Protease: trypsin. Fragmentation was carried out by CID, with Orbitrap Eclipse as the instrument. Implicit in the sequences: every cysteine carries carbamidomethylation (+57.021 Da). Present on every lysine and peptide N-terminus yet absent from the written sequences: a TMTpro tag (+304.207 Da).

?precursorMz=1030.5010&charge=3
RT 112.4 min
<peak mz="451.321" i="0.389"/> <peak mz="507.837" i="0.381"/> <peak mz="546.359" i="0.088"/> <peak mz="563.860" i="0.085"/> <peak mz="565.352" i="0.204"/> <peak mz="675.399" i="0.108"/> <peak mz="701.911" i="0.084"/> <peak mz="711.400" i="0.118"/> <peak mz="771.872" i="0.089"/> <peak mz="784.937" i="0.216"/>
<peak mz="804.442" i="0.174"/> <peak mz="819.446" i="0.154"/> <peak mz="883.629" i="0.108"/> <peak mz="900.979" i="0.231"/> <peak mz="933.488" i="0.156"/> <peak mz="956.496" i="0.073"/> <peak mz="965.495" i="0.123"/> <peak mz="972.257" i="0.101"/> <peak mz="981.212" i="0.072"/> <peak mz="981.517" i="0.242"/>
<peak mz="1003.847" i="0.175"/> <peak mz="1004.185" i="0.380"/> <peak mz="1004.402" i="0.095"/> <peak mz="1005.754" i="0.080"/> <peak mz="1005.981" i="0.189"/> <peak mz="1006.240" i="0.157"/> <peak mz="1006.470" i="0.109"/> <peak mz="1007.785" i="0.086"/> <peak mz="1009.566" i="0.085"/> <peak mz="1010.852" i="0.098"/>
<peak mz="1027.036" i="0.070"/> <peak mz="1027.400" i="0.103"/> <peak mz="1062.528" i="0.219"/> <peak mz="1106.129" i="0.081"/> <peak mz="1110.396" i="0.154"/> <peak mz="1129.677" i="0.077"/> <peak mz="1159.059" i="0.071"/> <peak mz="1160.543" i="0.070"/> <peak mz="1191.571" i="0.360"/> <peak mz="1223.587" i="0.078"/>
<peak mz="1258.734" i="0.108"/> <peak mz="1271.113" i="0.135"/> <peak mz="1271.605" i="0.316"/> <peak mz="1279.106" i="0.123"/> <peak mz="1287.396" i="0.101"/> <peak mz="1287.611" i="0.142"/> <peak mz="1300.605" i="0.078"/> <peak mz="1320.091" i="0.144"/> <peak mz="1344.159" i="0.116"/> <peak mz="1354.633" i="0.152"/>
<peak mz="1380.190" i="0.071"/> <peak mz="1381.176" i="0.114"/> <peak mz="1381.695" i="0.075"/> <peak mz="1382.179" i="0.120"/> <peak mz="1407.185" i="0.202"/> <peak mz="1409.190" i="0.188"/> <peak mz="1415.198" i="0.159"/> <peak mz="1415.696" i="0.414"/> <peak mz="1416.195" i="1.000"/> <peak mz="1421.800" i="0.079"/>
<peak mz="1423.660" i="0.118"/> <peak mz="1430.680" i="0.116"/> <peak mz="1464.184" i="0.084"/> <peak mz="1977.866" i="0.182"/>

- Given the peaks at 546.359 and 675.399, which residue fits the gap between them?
  The match is glutamate (E): gap 129.040, residue mass 129.043.

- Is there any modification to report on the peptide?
  Yes. Mods: phosphorylation on S9.

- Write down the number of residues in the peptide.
  It contains 16 residues.

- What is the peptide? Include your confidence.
  LQEEEEEYS[Phospho]FYEDMKK
Posterior probability: 99%
Other contenders: none

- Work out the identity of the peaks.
  451.321: y1
507.837: y3²⁺
1191.571: b7
1271.605: b15-H3PO4²⁺ M+1
900.979: y9-H3PO4²⁺
1062.528: b6
784.937: y7²⁺
565.352: y4²⁺
1005.981: y10-NH3²⁺
1977.866: b13-H3PO4
804.442: b4
933.488: b5
819.446: y8-H3PO4²⁺
1354.633: b8
1320.091: b15²⁺
1287.611: y15-H3PO4²⁺
1271.113: b15-H3PO4²⁺
965.495: y10-H3PO4²⁺
1423.660: b9-H3PO4
711.400: y6²⁺
675.399: b3
1258.734: y5
883.629: y2
546.359: b2
1421.800: y6
1223.587: y14-H3PO4²⁺
1129.677: y4
1159.059: y13-H3PO4²⁺

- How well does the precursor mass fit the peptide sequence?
  Referenced to the computed m/z of 1030.5009, the error is +0.1 ppm.

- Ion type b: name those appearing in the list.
  b2, b3, b4, b5, b6, b7, b8 and b15.

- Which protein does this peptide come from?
  TFIIS central domain-containing protein, putative (PF3D7_1127800, Q8II85), residues 961 to 976.